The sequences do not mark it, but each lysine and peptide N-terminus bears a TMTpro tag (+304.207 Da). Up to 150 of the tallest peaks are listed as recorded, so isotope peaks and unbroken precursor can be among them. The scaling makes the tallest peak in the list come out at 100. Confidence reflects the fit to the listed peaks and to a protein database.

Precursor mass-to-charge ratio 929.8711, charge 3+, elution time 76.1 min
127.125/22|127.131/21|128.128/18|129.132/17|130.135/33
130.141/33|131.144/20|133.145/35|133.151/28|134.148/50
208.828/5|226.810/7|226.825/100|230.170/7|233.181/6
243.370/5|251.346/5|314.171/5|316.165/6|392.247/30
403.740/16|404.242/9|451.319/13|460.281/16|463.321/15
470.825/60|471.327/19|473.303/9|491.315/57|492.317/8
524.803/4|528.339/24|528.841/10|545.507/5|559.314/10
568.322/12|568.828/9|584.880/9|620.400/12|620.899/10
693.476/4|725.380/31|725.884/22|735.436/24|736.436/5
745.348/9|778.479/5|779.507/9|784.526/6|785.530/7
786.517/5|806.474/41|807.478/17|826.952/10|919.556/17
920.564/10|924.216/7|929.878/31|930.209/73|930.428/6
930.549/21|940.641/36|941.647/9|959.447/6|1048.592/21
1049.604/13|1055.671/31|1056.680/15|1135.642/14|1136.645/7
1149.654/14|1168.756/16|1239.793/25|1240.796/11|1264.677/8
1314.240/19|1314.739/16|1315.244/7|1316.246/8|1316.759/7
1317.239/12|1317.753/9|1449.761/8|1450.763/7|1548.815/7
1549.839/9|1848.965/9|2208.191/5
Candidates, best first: {"SVPFALESENAVALN(+0.98)GKK": 0.99}
Mods: deamidation on N15
Calculated monoisotopic mass: 2786.6000 Da
Precursor mass error: -3.1 ppm
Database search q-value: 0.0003
Protein: Cell wall surface anchor family protein (Bd2872, Q6MJA9)
Position in protein: 161-178
Organism: Bdellovibrio bacteriovorus
Order not shown by the fragments: P3-F4, N10-A11, G16-K17
Ion assignments: 127.125 tag reporter, 127.131 tag reporter, 128.128 tag reporter, 129.132 tag reporter, 130.135 tag reporter, 130.141 tag reporter, 131.144 tag reporter, 133.145 tag reporter, 133.151 tag reporter, 134.148 tag reporter, 314.171 internal-ALE, 316.165 internal-PFA, 392.247 b1, 451.319 y1, 463.321 a2, 470.825 y3^2, 471.327 y3^2 iso1, 473.303 b2-18, 491.315 b2, 492.317 b2 iso1, 528.339 y4^2, 528.841 y4^2 iso1, 584.880 y5^2, 620.400 y6^2, 620.899 y6^2 iso1, 735.436 b4, 736.436 b4 iso1, 778.479 a5, 806.474 b5, 807.478 b5 iso1, 919.556 b6, 920.564 b6 iso1, 929.878 precursor^3, 930.209 precursor^3 iso1, 930.549 precursor^3 iso2, 940.641 y3, 941.647 y3 iso1, 1048.592 b7, 1049.604 b7 iso1, 1055.671 y4, 1056.680 y4 iso1, 1135.642 b8, 1136.645 b8 iso1, 1168.756 y5, 1239.793 y6, 1240.796 y6 iso1, 1264.677 b9, 1449.761 b11, 1450.763 b11 iso1, 1548.815 b12

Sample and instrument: The peptides come from proteins digested with trypsin. Analysis was carried out on Orbitrap Fusion Lumos.